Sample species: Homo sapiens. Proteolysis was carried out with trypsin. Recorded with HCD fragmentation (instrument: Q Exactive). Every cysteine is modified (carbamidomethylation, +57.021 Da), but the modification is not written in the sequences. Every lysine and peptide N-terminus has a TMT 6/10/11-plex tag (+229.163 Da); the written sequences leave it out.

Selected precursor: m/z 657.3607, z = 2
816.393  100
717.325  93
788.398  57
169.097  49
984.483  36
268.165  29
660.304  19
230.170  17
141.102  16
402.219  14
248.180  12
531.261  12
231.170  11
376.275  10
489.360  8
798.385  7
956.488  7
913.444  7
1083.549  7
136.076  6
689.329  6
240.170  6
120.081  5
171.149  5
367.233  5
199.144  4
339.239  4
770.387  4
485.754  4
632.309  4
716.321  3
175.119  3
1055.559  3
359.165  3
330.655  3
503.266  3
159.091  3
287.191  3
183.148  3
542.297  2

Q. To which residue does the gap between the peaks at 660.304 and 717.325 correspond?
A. Observed 57.021, residue mass 57.021, matched to glycine (G).

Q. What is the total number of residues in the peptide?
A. Number of residues: 11.

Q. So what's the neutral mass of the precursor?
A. It comes to 1312.707 Da, via (m/z − 1.00728) × 2.

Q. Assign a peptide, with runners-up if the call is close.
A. GDEEGVPAVVI
Confidence: almost certain

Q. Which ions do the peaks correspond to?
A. PA-CO internal = 141.102; PA internal = 169.097; VV-CO internal = 171.149; VV internal = 199.144; intact tag = 230.170; y2 = 231.170; VPA internal = 268.165; b1 = 287.191; VPAV internal = 367.233; b2 = 402.219; a3 = 503.266; b3 = 531.261; a4 = 632.309; b4 = 660.304; a5 = 689.329; b5 = 717.325; a6 = 788.398; b6-H2O = 798.385; b6 = 816.393; b7 = 913.444; a8 = 956.488; b8 = 984.483; a9 = 1055.559; b9 = 1083.549

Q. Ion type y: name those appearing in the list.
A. y2.